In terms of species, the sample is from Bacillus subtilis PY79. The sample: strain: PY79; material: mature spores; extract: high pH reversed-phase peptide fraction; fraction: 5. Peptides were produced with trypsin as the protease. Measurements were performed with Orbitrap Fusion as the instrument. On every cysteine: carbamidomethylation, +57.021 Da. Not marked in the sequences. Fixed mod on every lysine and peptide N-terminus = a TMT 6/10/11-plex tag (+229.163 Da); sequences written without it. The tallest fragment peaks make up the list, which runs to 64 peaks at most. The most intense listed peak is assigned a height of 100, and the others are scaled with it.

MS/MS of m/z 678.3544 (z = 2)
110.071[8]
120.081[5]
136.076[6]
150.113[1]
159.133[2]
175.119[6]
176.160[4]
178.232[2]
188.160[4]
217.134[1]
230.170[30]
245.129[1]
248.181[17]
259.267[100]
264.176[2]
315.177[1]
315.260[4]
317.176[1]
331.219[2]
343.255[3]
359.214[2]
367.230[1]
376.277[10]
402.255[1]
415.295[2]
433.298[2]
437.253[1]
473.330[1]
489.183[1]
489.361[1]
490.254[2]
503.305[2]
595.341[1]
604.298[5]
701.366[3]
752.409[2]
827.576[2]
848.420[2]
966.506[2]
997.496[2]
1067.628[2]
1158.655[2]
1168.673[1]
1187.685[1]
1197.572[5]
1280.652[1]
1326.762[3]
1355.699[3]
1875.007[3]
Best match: EMNPFLGYR, probability 90%
Modified residues: only the fixed ones
Calculated monoisotopic mass: 1354.6906 Da
Explained intensity: 25%
Bonds covered: 5 of 8
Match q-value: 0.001
Source protein: Phosphoenolpyruvate-protein phosphotransferase (ptsI, P08838)
Species: Bacillus subtilis
Interpreted peaks: {"230.170": "cleaved tag", "175.119": "y1", "136.076": "immonium Y", "604.298": "b3", "120.081": "immonium F", "1355.699": "precursor", "848.420": "b5", "752.409": "y6", "331.219": "a1", "359.214": "b1", "997.496": "y8", "490.254": "b2"}